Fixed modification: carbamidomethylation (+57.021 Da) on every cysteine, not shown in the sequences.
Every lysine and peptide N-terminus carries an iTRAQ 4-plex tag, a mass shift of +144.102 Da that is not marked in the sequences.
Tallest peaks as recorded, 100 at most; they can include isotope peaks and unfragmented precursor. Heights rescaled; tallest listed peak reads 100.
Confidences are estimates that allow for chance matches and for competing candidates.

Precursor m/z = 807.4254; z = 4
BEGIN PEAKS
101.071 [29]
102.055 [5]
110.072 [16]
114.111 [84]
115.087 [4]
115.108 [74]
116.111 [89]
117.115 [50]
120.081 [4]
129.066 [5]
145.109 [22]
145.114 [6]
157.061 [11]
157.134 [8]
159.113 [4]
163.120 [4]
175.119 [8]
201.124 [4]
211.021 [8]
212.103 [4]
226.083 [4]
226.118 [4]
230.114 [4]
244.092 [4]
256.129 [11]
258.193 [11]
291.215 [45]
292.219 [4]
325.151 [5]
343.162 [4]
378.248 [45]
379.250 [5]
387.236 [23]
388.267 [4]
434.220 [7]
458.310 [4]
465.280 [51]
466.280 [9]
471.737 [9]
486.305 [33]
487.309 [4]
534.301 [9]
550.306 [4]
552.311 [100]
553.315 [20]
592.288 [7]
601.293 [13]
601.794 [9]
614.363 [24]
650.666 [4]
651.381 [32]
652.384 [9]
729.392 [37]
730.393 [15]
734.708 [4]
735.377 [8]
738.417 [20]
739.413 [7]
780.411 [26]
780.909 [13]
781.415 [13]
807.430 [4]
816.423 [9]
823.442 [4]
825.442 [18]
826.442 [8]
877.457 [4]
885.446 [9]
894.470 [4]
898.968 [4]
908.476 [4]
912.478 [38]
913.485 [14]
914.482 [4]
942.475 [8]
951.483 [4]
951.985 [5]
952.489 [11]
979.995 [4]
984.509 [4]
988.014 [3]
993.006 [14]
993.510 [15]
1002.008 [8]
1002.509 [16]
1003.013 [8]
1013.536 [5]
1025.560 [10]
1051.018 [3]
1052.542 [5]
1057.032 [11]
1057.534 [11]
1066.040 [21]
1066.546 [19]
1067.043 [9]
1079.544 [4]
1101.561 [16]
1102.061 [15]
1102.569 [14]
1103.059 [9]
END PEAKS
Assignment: IEVQDSSGGTTALRPSASTQALSSSVSSSK
Certainty: 99%
Competing matches: none
Formula: C127[13C]6H228N38[15N]2O52; Calculated monoisotopic mass: 3225.6568 Da; Error: +4.9 ppm; Cleavages seen: 19 of 29; Protein's organism: Mus musculus; Stretches of unproven order: S7-R14, P15-S18
What each peak is: 101.071 [Imm-Q]; 102.055 [Imm-E]; 114.111 [reporter ion]; 115.108 [reporter ion]; 116.111 [reporter ion]; 117.115 [reporter ion]; 145.109 [whole tag]; 201.124 [LS internal]; 212.103 [TQ-H2O internal]; 230.114 [TQ internal]; 244.092 [QD internal]; 256.129 [PSA internal]; 258.193 [b1]; 291.215 [y1]; 292.219 [y1 M+1]; 343.162 [VQD internal]; 378.248 [y2]; 379.250 [y2 M+1]; 387.236 [b2]; 458.310 [a3]; 465.280 [y3]; 466.280 [y3 M+1]; 486.305 [b3]; 487.309 [b3 M+1]; 534.301 [y4-H2O]; 552.311 [y4]; 553.315 [y4 M+1]; 614.363 [b4]; 651.381 [y5]; 652.384 [y5 M+1]; 729.392 [b5]; 730.393 [b5 M+1]; 738.417 [y6]; 780.411 [b14(2+)]; 780.909 [b14(2+) M+1]; 781.415 [b14(2+) M+2]; 816.423 [b6]; 825.442 [y7]; 826.442 [y7 M+1]; 885.446 [b7-H2O]; 894.470 [y8-H2O]; 898.968 [b17-H2O(2+)]; 912.478 [y8]; 913.485 [y8 M+1]; 914.482 [y8 M+2]; 951.483 [b18(2+)]; 951.985 [b18(2+) M+1]; 952.489 [b18(2+) M+2]; 993.006 [b19-H2O(2+)]; 993.510 [b19-H2O(2+) M+1]; 1002.008 [b19(2+)]; 1002.509 [b19(2+) M+1]; 1003.013 [b19(2+) M+2]; 1025.560 [y9]; 1057.032 [b20-H2O(2+)]; 1057.534 [b20-H2O(2+) M+1]; 1066.040 [b20(2+)]; 1066.546 [b20(2+) M+1]; 1067.043 [b20(2+) M+2]; 1101.561 [b21(2+)]; 1102.061 [b21(2+) M+1]; 1102.569 [b21(2+) M+2]

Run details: Sample source (organism): Mus musculus. Sample details: material: primary astrocytes; extract: singly phosphorylated peptides; fraction: 2. Digestion of the proteins employed trypsin. Mass spectrometer: Q Exactive.